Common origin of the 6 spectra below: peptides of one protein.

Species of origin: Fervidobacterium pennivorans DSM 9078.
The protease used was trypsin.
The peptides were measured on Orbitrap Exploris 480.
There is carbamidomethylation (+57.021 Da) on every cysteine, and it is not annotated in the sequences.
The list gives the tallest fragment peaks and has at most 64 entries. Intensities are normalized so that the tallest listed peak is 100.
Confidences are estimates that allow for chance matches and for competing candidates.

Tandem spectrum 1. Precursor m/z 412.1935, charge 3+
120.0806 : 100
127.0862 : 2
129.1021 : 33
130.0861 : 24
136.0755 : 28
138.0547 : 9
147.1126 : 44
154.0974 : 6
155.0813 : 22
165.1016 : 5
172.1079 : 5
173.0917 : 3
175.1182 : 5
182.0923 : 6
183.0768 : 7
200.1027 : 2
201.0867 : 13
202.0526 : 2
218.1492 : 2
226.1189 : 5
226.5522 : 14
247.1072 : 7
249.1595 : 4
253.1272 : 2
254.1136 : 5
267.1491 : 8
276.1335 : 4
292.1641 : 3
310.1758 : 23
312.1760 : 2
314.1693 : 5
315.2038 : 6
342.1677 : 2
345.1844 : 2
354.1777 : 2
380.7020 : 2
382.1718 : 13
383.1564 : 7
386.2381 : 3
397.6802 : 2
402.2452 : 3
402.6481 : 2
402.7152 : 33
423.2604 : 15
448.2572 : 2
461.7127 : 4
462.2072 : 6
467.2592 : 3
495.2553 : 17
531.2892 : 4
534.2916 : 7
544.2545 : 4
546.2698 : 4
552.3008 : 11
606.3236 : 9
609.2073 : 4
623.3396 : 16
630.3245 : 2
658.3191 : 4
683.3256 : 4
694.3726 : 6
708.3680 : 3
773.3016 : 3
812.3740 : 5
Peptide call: FFQEHCAPAK
Estimated confidence: 0.99
Identified fragments:
Imm-F 120.08
y1-18 129.10
y1-17 130.09
y1 147.11
y2 218.15
a2 267.15
y3 315.20
y6^2+ 342.17
y4 386.24
y7-18^2+ 397.68
y8-18^2+ 461.71
y8-17^2+ 462.21
y9^2+ 544.25
y5 546.27
y6 683.33
y7 812.37
Probably mixed in: QAAELYK, charge 2, m/z 411.72; its peaks: b2 200.10, y2 310.18, y3 423.26, y4 552.30, y5 623.34, y6 694.37

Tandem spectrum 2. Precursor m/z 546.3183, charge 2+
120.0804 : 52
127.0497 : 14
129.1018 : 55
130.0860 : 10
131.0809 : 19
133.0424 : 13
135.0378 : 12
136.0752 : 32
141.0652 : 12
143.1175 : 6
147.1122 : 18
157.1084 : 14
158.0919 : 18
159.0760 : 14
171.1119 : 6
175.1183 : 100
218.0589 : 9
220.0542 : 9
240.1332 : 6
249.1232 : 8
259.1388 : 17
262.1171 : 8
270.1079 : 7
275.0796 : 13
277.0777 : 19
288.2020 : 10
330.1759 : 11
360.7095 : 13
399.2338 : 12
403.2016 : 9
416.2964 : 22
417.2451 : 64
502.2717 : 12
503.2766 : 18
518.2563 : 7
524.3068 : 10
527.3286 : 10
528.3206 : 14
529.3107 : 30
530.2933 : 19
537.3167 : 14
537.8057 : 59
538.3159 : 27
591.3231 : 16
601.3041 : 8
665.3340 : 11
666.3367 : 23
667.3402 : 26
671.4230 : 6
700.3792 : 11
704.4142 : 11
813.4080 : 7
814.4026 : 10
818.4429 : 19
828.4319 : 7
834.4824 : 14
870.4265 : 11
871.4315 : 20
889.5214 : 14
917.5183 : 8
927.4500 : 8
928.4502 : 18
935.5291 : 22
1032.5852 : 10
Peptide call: RTYAVINVR
Estimated confidence: 0.99
Identified fragments:
Imm-Y 136.08
y1-18 157.11
y1-17 158.09
y1 175.12
p-18^2+ 537.32
p-17^2+ 537.81
b5 591.32
y6 671.42
b6 704.41
b7 818.44
y7 834.48
a8 889.52
b8 917.52
y8 935.53

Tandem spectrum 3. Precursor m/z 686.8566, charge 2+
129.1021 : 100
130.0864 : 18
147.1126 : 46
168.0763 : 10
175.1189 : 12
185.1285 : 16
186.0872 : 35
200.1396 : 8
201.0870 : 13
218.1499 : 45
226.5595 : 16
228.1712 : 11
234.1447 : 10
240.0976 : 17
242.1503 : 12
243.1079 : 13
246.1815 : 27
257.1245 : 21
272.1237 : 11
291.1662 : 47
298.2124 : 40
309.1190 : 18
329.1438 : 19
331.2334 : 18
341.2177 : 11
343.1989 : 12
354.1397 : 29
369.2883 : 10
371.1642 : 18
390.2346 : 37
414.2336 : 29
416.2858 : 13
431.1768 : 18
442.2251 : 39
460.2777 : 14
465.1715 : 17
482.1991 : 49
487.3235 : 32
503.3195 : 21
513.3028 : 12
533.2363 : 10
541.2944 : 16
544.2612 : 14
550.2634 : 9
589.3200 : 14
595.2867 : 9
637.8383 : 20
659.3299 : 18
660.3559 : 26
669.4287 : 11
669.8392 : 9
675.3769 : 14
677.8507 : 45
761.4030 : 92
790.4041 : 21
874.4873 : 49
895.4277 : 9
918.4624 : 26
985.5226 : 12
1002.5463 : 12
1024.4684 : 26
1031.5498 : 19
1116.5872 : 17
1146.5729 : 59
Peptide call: QGANQITAEEIAK
Estimated confidence: 0.99
Identified fragments:
y1-18 129.10
y1-17 130.09
y1 147.11
b2-18 168.08
IA internal 185.13
b2 186.09
y2-18 200.14
AE internal 201.09
y2 218.15
b3-17 240.10
QI internal 242.15
NQ internal 243.11
b3 257.12
y3 331.23
QIT internal 343.20
b4-17 354.14
b4 371.16
QITA internal 414.23
TAEE internal 431.18
y4 460.28
b5-17 482.20
y5 589.32
b6-17 595.29
y6 660.36
p-18^2+ 677.85
y7 761.40
y8 874.49
b9-18 895.43
y9-17 985.52
y9 1002.55
b10-18 1024.47
y10 1116.59

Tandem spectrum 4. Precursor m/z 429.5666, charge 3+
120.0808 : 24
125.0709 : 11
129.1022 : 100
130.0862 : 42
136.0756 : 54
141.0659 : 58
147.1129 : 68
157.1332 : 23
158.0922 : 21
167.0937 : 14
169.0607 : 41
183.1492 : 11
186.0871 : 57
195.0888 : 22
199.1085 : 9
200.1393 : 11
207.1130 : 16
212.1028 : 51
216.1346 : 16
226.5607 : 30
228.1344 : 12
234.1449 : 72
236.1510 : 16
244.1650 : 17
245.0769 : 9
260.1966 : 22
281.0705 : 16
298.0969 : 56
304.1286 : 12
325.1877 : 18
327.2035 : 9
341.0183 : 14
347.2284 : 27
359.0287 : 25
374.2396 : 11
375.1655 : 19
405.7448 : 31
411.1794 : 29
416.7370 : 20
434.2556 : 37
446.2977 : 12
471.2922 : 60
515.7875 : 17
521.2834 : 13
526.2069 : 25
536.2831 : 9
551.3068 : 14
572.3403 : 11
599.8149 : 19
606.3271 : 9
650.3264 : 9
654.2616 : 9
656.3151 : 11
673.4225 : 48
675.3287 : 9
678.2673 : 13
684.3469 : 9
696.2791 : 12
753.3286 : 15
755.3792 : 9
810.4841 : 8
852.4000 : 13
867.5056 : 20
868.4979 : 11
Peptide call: ANAYGHGAVVLSK
Estimated confidence: 0.99
Identified fragments:
y1-18 129.10
y1-17 130.09
Imm-Y 136.08
y1 147.11
a2 158.09
b2-17 169.06
b2 186.09
y2-18 216.13
GAV internal 228.13
y2 234.14
GAVV internal 327.20
y3 347.23
y8^2+ 405.74
y9^2+ 434.26
y4 446.30
y10^2+ 515.79
y11^2+ 551.31
y12-17^2+ 599.81
b7-17 654.26
y7 673.42
y8 810.48
y9 867.51
Probably mixed in: CHIDTSTPNLK, charge 3, m/z 429.21; its peaks: y2 260.20, b2 298.10, y3 374.24, b3 411.18, y4 471.29, b4 526.21, y5 572.34

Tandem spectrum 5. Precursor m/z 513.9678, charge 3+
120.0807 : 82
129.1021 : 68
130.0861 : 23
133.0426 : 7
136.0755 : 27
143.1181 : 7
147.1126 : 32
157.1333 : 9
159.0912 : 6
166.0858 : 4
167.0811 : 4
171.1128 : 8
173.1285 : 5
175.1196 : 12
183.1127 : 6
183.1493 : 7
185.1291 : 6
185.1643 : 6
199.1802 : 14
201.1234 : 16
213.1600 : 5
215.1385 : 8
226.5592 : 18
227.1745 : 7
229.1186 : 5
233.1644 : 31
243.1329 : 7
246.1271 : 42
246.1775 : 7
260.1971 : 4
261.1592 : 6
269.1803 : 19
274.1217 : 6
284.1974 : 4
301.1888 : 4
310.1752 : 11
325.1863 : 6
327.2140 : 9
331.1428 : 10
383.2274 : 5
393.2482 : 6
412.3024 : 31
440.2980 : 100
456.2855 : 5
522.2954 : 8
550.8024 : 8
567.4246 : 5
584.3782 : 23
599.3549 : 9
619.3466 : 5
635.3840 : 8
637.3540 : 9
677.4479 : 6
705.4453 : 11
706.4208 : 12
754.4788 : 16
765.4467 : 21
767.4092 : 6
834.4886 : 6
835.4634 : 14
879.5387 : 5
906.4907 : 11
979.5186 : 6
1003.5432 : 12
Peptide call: RLGIPPAEAIEFVK
Estimated confidence: 0.99
Identified fragments:
Imm-F 120.08
y1-18 129.10
y1-17 130.09
LG-28 internal 143.12
y1 147.11
AI-28 internal 157.13
LG internal 171.11
AI internal 185.13
IE-28 internal 215.14
IE internal 243.13
y2 246.18
b5^2+ 269.18
LGI internal 284.20
b3 327.21
y3 393.25
a4 412.30
b4 440.30
y4 522.30
y10^2+ 550.80
y5 635.38
a7 677.45
b7 705.45
y6 706.42
b8 834.49
y7 835.46
y8 906.49
y9 1003.54

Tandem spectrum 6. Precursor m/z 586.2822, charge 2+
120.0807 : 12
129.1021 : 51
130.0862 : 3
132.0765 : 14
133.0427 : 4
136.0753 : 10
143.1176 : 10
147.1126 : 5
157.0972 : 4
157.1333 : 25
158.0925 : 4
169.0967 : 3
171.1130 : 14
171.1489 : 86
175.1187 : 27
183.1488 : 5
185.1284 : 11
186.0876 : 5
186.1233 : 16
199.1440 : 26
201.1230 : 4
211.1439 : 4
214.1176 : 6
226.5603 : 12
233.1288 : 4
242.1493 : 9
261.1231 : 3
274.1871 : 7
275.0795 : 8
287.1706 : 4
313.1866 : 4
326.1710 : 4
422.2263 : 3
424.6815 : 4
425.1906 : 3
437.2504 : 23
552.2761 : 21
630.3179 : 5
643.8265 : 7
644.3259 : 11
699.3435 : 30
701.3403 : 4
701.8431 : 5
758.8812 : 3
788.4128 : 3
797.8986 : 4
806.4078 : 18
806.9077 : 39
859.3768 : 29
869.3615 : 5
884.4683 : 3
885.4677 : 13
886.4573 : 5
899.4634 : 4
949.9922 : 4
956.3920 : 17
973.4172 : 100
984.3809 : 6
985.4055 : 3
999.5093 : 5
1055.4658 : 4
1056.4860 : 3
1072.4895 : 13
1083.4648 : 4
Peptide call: VVNCFDYVR
Estimated confidence: 0.99
Identified fragments:
Imm-F 120.08
Imm-C(cam) 133.04
Imm-Y 136.08
y1-17 158.09
a2 171.15
y1 175.12
VN-28 internal 186.12
b2 199.14
VN internal 214.12
y2 274.19
NC internal 275.08
b3 313.19
y3 437.25
y4 552.28
y5 699.34
y6 859.38
y7-17 956.39
y7 973.42
y8-17 1055.47
y8 1072.49

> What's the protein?
Alanine racemase (Ferpe_1270, H9UCV7).

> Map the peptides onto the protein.
RTYAVINVR (5-13), FFQEHCAPAK (21-30), ANAYGHGAVVLSK (37-49), RLGIPPAEAIEFVK (130-143), VVNCFDYVR (202-210), QGANQITAEEIAK (326-338).

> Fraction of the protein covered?
Out of 364 residues, 68; that is 19%.